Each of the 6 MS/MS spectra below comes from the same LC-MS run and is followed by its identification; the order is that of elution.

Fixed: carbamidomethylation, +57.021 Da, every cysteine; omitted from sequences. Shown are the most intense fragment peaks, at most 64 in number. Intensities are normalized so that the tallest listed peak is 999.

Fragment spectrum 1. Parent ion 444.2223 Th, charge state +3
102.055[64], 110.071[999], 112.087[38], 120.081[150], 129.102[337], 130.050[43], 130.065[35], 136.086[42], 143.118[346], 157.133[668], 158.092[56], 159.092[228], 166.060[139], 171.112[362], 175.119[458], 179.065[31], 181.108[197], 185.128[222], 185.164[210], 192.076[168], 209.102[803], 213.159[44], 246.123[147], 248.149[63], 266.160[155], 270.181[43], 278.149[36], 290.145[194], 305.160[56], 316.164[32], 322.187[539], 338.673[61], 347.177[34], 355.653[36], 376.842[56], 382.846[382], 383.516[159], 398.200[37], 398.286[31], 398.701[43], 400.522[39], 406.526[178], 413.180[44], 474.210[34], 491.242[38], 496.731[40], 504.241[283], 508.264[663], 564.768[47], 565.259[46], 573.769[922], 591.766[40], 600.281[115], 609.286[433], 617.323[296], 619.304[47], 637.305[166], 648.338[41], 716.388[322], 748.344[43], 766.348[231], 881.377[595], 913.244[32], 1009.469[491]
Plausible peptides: {"LAHKDEEWFR": 0.99}
Modified residues: none | Measured neutral mass: 1329.645 Da
Explained peaks: immonium E 102.055 | immonium H 110.071 | immonium R-NH3 112.087 | immonium F 120.081 | a2+ 157.133 | y1-NH3+ 158.092 | immonium W 159.092 | y1+ 175.119 | internal-AH-CO 181.108 | b2+ 185.128 | internal-AH 209.102 | y3-NH3++ 246.123 | internal-HK 266.160 | y2-NH3+ 305.160 | b3+ 322.187 | b6-H2O++ 338.673 | y8+++ 382.846 | y9+++ 406.526 | y3-NH3+ 491.242 | b8-NH3++ 496.731 | y3+ 508.264 | y8-H2O++ 564.768 | y8-NH3++ 565.259 | y8++ 573.769 | y9-H2O++ 600.281 | y9++ 609.286 | y4+ 637.305 | y5-H2O+ 748.344 | y5+ 766.348 | y6+ 881.377 | b8+ 1009.469

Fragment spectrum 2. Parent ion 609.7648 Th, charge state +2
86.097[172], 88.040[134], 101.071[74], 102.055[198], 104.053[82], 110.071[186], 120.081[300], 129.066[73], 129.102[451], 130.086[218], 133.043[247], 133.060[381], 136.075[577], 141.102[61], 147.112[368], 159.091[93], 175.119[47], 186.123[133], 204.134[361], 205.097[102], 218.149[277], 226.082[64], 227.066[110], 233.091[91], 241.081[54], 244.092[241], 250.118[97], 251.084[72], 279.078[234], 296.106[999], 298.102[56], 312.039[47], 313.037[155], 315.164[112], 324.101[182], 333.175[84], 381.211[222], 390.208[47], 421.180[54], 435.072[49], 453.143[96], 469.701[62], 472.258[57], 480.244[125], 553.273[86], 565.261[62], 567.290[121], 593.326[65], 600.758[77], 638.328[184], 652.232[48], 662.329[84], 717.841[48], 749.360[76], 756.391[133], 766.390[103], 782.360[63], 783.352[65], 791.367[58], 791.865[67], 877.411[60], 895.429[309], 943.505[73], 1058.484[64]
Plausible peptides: {"CYEQAWYAK": 0.99}
Modified residues: only the fixed ones | Measured neutral mass: 1217.515 Da
Explained peaks: immonium Q 101.071 | immonium E 102.055 | y1-H2O+ 129.102 | y1-NH3+ 130.086 | a1+ 133.043 | immonium Y 136.075 | y1+ 147.112 | immonium W 159.091 | y2+ 218.149 | a2+ 296.106 | b2+ 324.101 | y3+ 381.211 | b3+ 453.143 | y4+ 567.290 | precursor-H2O++ 600.758 | y5+ 638.328 | b5+ 652.232 | y6-NH3+ 749.360 | y6+ 766.390 | y7-H2O+ 877.411 | y7+ 895.429 | y8+ 1058.484
Further peaks fit a co-eluting peptide: DQEEGKNHMYLFEGK [z=3] - y2+ 204.134 | b2+ 244.092 | y3+ 333.175 | y4+ 480.244 | y5+ 593.326 | y6+ 756.391

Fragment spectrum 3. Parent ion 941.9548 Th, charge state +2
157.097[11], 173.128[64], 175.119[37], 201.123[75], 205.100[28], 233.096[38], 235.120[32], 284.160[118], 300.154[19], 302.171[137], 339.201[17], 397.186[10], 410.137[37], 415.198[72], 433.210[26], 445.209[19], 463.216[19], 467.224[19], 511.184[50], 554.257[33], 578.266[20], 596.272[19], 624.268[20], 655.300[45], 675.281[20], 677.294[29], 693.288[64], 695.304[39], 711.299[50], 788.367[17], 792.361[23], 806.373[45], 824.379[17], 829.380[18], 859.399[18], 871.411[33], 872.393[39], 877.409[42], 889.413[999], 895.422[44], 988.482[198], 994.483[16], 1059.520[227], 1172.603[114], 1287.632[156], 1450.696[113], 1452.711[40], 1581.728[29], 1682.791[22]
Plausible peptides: {"SLTMYDLAVPHTSYER": 0.99}
Modified residues: none | Measured neutral mass: 1881.895 Da
Explained peaks: a2+ 173.128 | y1+ 175.119 | b2+ 201.123 | internal-TM-CO 205.100 | internal-TM 233.096 | internal-PH 235.120 | b3-H2O+ 284.160 | internal-DLA 300.154 | b3+ 302.171 | internal-MYD 410.137 | b4-H2O+ 415.198 | b4+ 433.210 | internal-YDLA 463.216 | y3+ 467.224 | internal-TMYD 511.184 | y4+ 554.257 | b5-H2O+ 578.266 | b5+ 596.272 | y5+ 655.300 | b6-H2O+ 693.288 | b6+ 711.299 | y6+ 792.361 | b7-H2O+ 806.373 | b7+ 824.379 | y7-H2O+ 871.411 | y7-NH3+ 872.393 | b8-H2O+ 877.409 | y7+ 889.413 | b8+ 895.422 | y8+ 988.482 | b9+ 994.483 | y9+ 1059.520 | y10+ 1172.603 | y11+ 1287.632 | y12+ 1450.696 | y13+ 1581.728 | y14+ 1682.791

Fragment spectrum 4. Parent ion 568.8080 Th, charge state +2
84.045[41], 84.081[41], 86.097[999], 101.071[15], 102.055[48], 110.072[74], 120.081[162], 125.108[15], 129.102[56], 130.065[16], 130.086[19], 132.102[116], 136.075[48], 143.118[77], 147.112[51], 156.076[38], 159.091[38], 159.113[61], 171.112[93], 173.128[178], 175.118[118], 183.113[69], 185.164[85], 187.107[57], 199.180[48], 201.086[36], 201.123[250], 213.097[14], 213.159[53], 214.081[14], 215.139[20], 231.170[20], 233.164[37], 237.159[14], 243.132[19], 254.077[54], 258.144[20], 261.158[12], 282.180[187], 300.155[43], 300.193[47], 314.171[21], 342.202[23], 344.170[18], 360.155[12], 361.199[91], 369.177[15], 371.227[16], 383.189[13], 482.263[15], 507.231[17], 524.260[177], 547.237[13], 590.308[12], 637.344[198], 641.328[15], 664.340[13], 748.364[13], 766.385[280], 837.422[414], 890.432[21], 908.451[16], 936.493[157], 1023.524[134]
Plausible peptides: {"LSVAELYWR": 0.99}
Modified residues: none | Measured neutral mass: 1135.601 Da
Explained peaks: immonium E-H2O 84.045 | immonium L/I 86.097 | immonium E 102.055 | immonium Y 136.075 | internal-VA-CO 143.118 | immonium W 159.091 | internal-SV-CO 159.113 | internal-VA 171.112 | a2+ 173.128 | y1+ 175.118 | b2-H2O+ 183.113 | internal-SV 187.107 | internal-AE 201.086 | b2+ 201.123 | internal-EL-CO 215.139 | internal-EL 243.132 | internal-SVA 258.144 | b3-H2O+ 282.180 | internal-VAE 300.155 | b3+ 300.193 | internal-AEL 314.171 | y2-NH3+ 344.170 | y2+ 361.199 | b4+ 371.227 | b5-H2O+ 482.263 | y3-NH3+ 507.231 | y3+ 524.260 | y4+ 637.344 | y5+ 766.385 | y6+ 837.422 | y7+ 936.493 | y8+ 1023.524

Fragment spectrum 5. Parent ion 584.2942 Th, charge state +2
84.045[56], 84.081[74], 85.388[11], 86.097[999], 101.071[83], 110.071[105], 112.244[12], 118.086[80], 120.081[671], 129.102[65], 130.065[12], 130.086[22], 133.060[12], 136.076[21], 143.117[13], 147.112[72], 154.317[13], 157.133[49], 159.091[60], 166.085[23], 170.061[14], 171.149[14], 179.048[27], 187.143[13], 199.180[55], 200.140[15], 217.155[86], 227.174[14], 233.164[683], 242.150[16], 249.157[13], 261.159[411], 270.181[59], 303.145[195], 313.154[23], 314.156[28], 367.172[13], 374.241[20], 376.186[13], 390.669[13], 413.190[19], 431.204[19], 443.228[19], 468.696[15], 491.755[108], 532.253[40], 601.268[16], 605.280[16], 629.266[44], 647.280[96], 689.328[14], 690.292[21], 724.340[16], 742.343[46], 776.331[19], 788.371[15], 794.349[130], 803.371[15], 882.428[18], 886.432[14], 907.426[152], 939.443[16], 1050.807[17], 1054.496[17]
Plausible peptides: {"IFLFDTQHF": 0.99}
Modified residues: none | Measured neutral mass: 1166.574 Da
Explained peaks: immonium Q-NH3 84.045 | immonium L/I 86.097 | immonium Q 101.071 | immonium H 110.071 | immonium F 120.081 | y1+ 166.085 | a2+ 233.164 | b2+ 261.159 | y2+ 303.145 | internal-TQH 367.172 | b3+ 374.241 | internal-LFD 376.186 | y3-H2O+ 413.190 | y3+ 431.204 | y4+ 532.253 | y5-H2O+ 629.266 | y5+ 647.280 | y6-H2O+ 776.331 | y6+ 794.349 | y7+ 907.426 | y8+ 1054.496

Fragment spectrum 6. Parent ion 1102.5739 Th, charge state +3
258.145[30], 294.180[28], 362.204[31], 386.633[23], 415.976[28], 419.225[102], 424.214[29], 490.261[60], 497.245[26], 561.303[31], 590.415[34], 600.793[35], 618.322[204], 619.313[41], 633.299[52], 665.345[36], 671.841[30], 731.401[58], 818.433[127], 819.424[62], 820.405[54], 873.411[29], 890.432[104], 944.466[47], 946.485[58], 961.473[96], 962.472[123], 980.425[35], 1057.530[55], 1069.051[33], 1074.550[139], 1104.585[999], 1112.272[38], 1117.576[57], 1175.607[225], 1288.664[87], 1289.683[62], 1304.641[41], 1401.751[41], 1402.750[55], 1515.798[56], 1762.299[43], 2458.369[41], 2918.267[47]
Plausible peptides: {"SGIQQYAAAALPTLYNQNLLTQQSIGAAGSQK": 0.99}
Modified residues: none | Measured neutral mass: 3304.700 Da
Explained peaks: b3+ 258.145 | y3+ 362.204 | y4+ 419.225 | y5+ 490.261 | b5-NH3+ 497.245 | y6+ 561.303 | y7+ 618.322 | y8+ 731.401 | y9+ 818.433 | b9-NH3+ 873.411 | b9+ 890.432 | b10-NH3+ 944.466 | y10+ 946.485 | b10+ 961.473 | b11-NH3+ 1057.530 | b11+ 1074.550 | y12+ 1175.607 | y13+ 1288.664 | y14+ 1401.751 | y14+ 13C 1402.750 | y15+ 1515.798

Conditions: Species: Homo sapiens. Recorded for this sample: strain: K562; treatment: none (nuclear proteome); extract: nuclear extract, FASP digest; method: label-free, SAX fractionation; fraction: SAX pH 5. The peptide ions were fragmented by HCD.